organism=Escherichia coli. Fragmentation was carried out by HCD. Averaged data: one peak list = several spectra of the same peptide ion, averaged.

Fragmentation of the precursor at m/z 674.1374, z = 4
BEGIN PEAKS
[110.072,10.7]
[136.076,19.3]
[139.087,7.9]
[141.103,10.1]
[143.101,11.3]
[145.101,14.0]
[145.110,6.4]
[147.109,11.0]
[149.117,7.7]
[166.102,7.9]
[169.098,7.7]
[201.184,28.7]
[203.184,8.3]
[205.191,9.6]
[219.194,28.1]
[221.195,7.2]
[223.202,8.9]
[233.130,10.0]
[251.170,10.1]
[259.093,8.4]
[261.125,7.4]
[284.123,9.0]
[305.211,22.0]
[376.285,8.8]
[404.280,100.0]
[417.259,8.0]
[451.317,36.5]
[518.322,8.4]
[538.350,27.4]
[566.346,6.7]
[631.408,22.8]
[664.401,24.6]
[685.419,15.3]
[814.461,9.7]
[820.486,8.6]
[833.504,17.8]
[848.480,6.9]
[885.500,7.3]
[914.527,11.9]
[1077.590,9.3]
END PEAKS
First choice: [+304.2054]-VPYVGVDK[+304.2054]DNLAEFSK[+304.2054] (very strong)
Elemental formula: C102[13C]21H197N28[15N]3O35 | Monoisotopic mass: 2692.5204 Da | Intensity explained: 50% | Bond coverage: 9 of 15 | Protein match: D-galactose/methyl-galactoside binding periplasmic protein MglB (mglB, P0AEE5) | Location: 316-331
Assigned peaks:
136.076 → imm(Y)
233.130 → int PY-CO
261.125 → int PY
305.211 → whole tag
376.285 → a1
404.280 → b1
451.317 → y1
538.350 → y2
664.401 → b3
685.419 → y3
814.461 → y4
820.486 → b5
848.480 → b10^2
885.500 → y5